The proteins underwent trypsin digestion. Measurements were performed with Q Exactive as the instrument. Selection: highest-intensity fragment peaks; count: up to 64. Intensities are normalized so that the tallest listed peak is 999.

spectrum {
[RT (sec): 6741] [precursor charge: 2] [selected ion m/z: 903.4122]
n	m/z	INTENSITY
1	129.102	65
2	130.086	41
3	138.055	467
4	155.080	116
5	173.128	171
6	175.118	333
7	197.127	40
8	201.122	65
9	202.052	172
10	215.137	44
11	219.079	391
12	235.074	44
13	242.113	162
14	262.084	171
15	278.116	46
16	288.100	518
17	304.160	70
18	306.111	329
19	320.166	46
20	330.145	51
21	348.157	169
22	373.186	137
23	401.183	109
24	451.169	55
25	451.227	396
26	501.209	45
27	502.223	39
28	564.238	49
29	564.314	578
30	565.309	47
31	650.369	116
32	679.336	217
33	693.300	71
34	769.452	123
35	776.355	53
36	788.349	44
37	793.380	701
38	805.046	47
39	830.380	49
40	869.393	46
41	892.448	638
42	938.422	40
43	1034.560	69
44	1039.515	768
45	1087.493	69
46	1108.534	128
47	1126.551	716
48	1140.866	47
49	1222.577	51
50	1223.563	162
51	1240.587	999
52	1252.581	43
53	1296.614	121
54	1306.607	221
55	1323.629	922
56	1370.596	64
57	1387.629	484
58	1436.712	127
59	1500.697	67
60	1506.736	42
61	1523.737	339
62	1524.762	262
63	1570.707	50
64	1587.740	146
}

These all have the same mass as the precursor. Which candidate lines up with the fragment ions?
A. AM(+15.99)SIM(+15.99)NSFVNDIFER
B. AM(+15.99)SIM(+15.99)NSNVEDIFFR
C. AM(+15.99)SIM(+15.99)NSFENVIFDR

Candidate A. In terms of matched b and y ions, the counts are 15 for A, 9 for B and 10 for C.

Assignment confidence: 99%
Labelled peaks: {"155.08": "b2-CH4SO", "173.13": "int SI-CO", "175.12": "y1", "201.12": "int SI", "219.08": "b2", "235.07": "int M(+15.99)S", "242.11": "b3-CH4SO", "262.08": "int M(+15.99)N", "278.12": "a3", "288.10": "b3-H2O", "304.16": "y2", "306.11": "b3", "330.15": "int M(+15.99)SI-H2O", "348.16": "int M(+15.99)SI", "401.18": "b4-H2O", "451.23": "y3", "564.31": "y4", "679.34": "y5", "776.36": "y6-NH3", "793.38": "y6", "892.45": "y7", "1039.52": "y8", "1108.53": "y9-H2O", "1126.55": "y9", "1222.58": "y10-H2O", "1223.56": "y10-NH3", "1240.59": "y10", "1323.63": "y11-CH4SO", "1370.60": "y11-NH3", "1387.63": "y11", "1436.71": "y12-CH4SO", "1500.70": "y12", "1523.74": "y13-CH4SO", "1570.71": "y13-NH3", "1587.74": "y13"}